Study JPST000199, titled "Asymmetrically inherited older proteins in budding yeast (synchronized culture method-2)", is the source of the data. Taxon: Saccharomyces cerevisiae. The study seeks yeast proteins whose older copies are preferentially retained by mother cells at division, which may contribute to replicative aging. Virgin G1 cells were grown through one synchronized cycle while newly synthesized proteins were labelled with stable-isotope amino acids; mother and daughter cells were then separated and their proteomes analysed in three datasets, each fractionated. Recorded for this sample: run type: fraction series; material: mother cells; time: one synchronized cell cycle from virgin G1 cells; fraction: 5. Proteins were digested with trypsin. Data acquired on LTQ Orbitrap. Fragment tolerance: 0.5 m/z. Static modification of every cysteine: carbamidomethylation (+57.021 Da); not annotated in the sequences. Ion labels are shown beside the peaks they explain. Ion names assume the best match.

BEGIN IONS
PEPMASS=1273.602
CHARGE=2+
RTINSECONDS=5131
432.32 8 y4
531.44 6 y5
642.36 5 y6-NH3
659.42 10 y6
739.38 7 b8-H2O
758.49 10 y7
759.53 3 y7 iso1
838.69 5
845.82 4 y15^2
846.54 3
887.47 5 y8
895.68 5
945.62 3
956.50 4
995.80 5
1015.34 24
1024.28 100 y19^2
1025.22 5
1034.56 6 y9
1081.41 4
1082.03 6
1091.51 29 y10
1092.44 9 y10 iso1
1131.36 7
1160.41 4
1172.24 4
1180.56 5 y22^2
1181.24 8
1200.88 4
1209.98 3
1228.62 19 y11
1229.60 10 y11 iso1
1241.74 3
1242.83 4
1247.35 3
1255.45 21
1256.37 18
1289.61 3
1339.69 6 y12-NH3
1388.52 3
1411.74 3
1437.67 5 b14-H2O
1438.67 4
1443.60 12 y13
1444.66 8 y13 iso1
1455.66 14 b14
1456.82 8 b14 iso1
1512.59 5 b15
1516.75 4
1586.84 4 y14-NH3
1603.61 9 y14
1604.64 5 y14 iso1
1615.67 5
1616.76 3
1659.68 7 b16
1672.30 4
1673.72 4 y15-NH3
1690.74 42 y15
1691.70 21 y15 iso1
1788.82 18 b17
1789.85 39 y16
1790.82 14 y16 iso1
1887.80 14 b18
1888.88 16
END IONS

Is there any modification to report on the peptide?
The answer is no.

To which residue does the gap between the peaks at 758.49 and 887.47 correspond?
Peak-to-peak difference 128.98; matches glutamate (E), residue mass 129.04.

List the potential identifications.
#1 GEVVDGTVVSCSQHGFEVQVGPMK 99%